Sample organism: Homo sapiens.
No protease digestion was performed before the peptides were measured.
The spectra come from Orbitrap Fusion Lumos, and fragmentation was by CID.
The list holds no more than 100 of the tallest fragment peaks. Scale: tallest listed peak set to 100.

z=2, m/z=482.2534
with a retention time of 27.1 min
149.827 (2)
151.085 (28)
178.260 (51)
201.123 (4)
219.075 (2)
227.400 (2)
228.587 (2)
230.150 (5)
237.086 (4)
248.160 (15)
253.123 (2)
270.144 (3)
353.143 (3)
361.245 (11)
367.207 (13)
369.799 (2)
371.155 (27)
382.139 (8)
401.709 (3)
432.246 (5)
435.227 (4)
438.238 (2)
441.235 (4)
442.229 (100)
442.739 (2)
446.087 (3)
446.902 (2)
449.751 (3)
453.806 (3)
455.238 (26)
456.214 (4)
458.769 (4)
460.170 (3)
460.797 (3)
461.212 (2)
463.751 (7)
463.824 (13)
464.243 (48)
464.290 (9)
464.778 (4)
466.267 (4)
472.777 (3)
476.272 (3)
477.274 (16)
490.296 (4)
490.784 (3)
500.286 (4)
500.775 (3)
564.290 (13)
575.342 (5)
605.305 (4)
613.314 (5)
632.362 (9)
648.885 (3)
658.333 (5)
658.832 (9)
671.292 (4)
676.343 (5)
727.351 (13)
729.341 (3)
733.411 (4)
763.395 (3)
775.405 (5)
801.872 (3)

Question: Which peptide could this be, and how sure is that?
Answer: {"ETTGVDITK": "confident"}

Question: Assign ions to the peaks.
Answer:
mz,ion
230.150,y2-H2O
248.160,y2
361.245,y3
367.207,y7 2+
371.155,b4-H2O
476.272,y4
575.342,y5
632.362,y6
733.411,y7

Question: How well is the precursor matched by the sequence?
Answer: The calculated value is m/z 482.2533, and the resulting error is +0.2 ppm.

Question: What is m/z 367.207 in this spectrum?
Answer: m/z 367.207 is identified as y7 2+, representing the last 7 residues (TGVDITK), charge 2+.